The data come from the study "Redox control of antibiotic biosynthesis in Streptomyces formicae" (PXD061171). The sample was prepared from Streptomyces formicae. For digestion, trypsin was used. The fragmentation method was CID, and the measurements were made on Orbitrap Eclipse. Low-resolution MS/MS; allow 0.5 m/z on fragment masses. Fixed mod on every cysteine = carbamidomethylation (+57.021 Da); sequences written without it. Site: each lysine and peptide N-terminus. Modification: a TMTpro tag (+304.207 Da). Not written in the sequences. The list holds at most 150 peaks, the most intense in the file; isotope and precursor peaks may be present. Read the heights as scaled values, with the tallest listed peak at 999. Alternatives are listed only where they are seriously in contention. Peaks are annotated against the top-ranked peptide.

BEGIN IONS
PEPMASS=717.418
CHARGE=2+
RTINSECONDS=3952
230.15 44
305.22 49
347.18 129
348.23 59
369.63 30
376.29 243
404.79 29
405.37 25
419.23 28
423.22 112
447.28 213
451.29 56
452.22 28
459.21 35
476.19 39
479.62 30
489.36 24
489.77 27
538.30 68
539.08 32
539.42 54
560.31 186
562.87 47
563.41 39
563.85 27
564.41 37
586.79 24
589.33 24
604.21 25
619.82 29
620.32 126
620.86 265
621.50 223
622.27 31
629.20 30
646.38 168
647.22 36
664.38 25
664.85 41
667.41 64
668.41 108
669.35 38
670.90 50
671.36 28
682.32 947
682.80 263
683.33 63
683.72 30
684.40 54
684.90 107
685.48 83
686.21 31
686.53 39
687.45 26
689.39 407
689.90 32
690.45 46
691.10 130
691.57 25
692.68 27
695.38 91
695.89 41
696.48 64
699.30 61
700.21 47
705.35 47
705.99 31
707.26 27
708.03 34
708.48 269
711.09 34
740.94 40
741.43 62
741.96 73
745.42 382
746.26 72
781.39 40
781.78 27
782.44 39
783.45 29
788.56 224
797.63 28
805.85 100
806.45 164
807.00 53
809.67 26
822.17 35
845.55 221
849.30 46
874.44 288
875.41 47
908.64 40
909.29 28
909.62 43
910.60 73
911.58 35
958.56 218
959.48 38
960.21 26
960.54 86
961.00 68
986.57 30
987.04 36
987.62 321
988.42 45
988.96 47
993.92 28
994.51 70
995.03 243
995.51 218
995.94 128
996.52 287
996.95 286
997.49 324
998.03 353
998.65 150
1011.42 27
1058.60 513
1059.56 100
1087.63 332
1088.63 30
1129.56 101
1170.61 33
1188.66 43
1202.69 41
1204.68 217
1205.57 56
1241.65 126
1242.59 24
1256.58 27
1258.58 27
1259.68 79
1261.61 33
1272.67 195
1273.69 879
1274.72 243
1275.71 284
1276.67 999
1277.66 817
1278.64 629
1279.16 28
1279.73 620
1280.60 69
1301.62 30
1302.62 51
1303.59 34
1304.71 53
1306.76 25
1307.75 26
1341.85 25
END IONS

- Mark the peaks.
  347.18 (y3), 376.29 (b1), 419.23 (a2), 447.28 (b2), 459.21 (y4-NH3), 476.19 (y4), 560.31 (b3), 589.33 (y5), 646.38 (y6), 647.22 (y6 isotope), 671.36 (b4-H2O), 689.39 (b4), 708.48 (precursor-H2O²⁺), 745.42 (y7), 746.26 (y7 isotope), 788.56 (b5), 845.55 (b6), 874.44 (y8), 875.41 (y8 isotope), 958.56 (b7), 959.48 (b7 isotope), 987.62 (y9), 988.42 (y9 isotope), 1058.60 (y10), 1059.56 (y10 isotope), 1087.63 (b8), 1088.63 (b8 isotope), 1188.66 (b9), 1241.65 (b10-H2O), 1242.59 (b10-H2O isotope), 1259.68 (b10)

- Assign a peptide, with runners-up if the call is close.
  AAIEVGIETAR
Match confidence: firm
Also possible: nothing close